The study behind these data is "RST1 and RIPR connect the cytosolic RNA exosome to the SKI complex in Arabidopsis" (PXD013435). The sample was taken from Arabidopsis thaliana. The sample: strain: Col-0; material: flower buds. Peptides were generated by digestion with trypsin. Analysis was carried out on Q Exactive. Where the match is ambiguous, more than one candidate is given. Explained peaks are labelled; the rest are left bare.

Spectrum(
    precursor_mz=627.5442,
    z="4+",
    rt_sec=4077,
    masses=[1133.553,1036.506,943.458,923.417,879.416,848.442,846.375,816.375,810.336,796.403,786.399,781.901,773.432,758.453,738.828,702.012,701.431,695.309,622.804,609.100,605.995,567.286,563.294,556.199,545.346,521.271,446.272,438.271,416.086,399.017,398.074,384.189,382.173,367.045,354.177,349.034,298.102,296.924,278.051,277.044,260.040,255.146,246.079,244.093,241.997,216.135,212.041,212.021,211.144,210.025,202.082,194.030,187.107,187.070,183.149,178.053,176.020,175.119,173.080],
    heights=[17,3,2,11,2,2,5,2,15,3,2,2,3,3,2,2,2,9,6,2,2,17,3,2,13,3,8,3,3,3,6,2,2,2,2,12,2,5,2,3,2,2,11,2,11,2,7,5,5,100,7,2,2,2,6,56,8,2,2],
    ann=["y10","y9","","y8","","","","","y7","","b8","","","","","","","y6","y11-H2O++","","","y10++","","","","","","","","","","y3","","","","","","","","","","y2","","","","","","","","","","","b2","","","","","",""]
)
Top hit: VSKSPETGEESNEPLIDSSHEHV, 90%
Mods: none | Formula: C104H163N29O43 | Calculated monoisotopic mass: 2506.1460 Da | Precursor mass error: +0.7 ppm | Matched intensity: 20% | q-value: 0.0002 | Protein match: Cystinosin homolog (At5g40670, P57758) | Residues: 248-270 | Species: Arabidopsis thaliana | Order taken from the database: V1-S2, K3-G8, E9-E13, S18-H20, H22-V23